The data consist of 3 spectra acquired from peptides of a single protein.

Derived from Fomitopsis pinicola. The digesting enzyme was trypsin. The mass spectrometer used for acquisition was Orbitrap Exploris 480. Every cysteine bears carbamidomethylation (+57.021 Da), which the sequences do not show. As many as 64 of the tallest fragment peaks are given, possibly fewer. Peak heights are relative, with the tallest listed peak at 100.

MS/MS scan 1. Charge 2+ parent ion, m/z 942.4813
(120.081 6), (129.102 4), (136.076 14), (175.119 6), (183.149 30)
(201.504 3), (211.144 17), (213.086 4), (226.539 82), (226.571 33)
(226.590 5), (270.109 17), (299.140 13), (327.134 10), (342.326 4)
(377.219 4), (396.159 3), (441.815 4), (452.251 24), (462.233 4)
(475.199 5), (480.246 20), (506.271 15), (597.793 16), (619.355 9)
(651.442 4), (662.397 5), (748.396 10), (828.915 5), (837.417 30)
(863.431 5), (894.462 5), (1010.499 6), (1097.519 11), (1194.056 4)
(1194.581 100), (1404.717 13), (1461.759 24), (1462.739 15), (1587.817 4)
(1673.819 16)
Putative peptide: PLPDGPLPSFDELPSFR
Certainty: 99%
Assignments: 1194.581 -> y10, 183.149 -> a2, 837.417 -> y15++, 1461.759 -> y13, 452.251 -> a5, 480.246 -> b5, 211.144 -> b2, 270.109 -> PDG internal, 1673.819 -> y15, 597.793 -> y10++, 506.271 -> y4, 1404.717 -> y12, 1097.519 -> y9, 748.396 -> y6, 619.355 -> y5, 120.081 -> imm. F, 175.119 -> y1, 1010.499 -> y8, 863.431 -> y7, 828.915 -> y15-NH3++, 462.233 -> b5-H2O, 213.086 -> PD internal

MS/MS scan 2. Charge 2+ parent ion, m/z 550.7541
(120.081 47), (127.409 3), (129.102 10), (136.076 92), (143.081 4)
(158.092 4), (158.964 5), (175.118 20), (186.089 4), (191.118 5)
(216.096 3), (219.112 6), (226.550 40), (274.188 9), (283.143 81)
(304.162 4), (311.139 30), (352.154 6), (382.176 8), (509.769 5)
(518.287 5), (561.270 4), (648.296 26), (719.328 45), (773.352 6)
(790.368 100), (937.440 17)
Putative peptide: YFAASQEER
Certainty: 99%
Assignments: 790.368 -> y7, 136.076 -> imm. Y, 283.143 -> a2, 120.081 -> imm. F, 719.328 -> y6, 311.139 -> b2, 648.296 -> y5, 175.118 -> y1, 937.440 -> y8, 382.176 -> b3, 219.112 -> FA internal, 773.352 -> y7-NH3, 191.118 -> FA-CO internal, 304.162 -> y2, 561.270 -> y4, 143.081 -> AA internal, 158.092 -> y1-NH3, 216.096 -> SQ internal

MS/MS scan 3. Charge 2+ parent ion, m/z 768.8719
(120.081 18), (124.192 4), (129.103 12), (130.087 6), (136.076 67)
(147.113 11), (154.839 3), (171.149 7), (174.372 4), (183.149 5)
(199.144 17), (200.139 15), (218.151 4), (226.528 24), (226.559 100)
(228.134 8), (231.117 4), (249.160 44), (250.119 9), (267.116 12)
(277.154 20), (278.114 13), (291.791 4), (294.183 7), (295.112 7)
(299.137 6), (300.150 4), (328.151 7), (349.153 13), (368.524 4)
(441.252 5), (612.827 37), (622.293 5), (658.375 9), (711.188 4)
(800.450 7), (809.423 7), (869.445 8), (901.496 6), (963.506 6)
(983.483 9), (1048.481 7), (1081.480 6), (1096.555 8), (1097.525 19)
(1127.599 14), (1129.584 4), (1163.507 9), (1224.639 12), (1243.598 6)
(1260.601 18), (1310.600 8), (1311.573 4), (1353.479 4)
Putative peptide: IYYNNTPTEFFK
Certainty: 99%
Assignments: 136.076 -> imm. Y, 249.160 -> a2, 277.154 -> b2, 1097.525 -> y9, 1260.601 -> y10, 120.081 -> imm. F, 129.103 -> y1-H2O, 147.113 -> y1, 983.483 -> y8, 869.445 -> y7, 294.183 -> y2, 328.151 -> PTE internal, 130.087 -> y1-NH3, 441.252 -> y3, 622.293 -> y10-NH3++

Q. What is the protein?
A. Cyclase (FOMPIDRAFT_1051572, S8FIZ1, Fomitopsis schrenkii).

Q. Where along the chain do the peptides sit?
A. PLPDGPLPSFDELPSFR (2-18), IYYNNTPTEFFK (118-129), YFAASQEER (220-228).

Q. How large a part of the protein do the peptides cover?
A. Covered: 38 of 333 residues = 11%.